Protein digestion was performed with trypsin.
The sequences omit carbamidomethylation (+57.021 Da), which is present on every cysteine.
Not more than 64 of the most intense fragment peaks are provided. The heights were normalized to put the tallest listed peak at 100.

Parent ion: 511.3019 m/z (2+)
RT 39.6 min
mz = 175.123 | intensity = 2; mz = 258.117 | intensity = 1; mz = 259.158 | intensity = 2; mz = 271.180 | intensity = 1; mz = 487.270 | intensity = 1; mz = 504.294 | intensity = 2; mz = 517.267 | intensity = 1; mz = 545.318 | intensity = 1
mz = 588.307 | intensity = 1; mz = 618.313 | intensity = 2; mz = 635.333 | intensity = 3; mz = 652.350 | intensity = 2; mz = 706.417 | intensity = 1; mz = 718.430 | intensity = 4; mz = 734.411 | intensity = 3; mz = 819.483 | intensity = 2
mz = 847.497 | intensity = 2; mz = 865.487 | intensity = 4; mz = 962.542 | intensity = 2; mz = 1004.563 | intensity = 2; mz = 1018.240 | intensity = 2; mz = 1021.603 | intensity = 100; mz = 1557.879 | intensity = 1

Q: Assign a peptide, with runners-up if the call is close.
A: RFSLMVLR
Reliability: 99%

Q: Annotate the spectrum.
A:
mz,ion
271.18,y(2)-17
487.27,b(4)-17
504.29,b(4)
618.31,b(5)-17
635.33,b(5)
718.43,y(6)
734.41,b(6)
847.50,b(7)
865.49,y(7)
1021.60,precursor

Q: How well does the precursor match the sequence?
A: Calculated m/z: 511.3024; error: -1.0 ppm.

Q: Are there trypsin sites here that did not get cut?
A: The peptide has 1, after R1.

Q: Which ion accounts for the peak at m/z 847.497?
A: It is b(7) at m/z 847.497: the first 7 residues (RFSLMVL), charge 1+.

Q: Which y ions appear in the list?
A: y6 and y7.